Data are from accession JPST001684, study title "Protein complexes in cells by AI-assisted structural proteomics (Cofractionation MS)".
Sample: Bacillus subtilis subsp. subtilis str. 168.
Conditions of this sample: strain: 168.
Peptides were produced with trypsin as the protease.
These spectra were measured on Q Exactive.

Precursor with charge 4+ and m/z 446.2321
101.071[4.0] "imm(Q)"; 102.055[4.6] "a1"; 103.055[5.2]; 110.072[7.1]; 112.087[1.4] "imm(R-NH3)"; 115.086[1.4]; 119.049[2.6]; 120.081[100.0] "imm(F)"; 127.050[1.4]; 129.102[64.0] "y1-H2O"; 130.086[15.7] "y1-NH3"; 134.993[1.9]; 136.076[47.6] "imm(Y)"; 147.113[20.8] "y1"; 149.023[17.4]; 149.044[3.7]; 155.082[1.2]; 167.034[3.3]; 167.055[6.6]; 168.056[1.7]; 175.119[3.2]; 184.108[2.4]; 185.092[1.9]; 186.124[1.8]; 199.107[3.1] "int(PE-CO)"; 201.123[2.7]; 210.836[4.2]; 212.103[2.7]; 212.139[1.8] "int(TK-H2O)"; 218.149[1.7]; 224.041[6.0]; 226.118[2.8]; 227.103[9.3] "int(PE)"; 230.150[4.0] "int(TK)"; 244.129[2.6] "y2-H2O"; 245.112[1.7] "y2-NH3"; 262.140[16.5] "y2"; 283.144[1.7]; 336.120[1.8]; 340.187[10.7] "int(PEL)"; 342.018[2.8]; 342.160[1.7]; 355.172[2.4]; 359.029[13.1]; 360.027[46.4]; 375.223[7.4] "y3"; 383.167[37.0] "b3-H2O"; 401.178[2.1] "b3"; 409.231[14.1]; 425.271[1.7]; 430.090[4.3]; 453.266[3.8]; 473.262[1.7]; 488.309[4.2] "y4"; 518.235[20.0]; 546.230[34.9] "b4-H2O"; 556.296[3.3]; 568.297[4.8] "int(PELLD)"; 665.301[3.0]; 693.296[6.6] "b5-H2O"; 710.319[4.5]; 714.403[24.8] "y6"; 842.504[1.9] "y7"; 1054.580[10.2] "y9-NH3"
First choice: EDRYFQTKPELLDK (99%)
PTMs: none | Calculated mass: 1780.8996 Da | Mass error: -0.2 ppm | Intensity explained: 68% | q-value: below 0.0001 | Organism: Bacillus subtilis | Precursor neutral mass: 1780.899 Da | Order taken from the database: E1-R3, Y4-T7, P9-E10